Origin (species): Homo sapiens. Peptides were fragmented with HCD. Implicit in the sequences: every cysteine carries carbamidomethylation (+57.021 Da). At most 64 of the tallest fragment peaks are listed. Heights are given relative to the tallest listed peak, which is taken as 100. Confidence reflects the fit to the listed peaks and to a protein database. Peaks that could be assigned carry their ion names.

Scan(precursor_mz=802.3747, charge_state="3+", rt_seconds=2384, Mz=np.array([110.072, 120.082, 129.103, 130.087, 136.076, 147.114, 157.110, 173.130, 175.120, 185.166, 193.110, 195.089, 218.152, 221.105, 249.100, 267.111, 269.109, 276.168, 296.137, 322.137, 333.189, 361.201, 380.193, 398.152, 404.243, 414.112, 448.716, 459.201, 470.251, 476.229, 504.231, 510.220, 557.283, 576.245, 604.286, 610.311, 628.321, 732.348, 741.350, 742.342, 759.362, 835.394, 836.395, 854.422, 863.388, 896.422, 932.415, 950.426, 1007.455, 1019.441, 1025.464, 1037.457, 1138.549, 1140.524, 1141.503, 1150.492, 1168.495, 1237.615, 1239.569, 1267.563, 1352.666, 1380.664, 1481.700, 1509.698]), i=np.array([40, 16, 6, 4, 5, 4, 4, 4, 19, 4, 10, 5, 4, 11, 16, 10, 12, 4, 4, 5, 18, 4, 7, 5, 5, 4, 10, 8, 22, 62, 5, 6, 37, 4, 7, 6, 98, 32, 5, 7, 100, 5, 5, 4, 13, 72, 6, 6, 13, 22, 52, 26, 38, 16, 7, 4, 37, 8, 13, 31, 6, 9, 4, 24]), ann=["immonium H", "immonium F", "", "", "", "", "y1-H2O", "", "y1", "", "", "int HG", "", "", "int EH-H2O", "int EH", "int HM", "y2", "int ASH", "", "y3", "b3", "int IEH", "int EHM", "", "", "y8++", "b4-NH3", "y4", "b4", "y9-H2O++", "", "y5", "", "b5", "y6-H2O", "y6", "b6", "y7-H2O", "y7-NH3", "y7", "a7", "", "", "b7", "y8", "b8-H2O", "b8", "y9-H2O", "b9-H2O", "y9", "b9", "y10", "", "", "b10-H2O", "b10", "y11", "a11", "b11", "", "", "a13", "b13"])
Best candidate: RGFDQQMSSMVIEHMASHGTR (secure, 99%)
PTMs: none
Calculated monoisotopic mass: 2404.0835 Da
Mass error: +7.8 ppm
Matched intensity: 88%
Bond coverage: 18 of 20
Source protein: Thioredoxin reductase 2, mitochondrial (TXNRD2, Q9NNW7)
Stretches of unproven order: R1-F3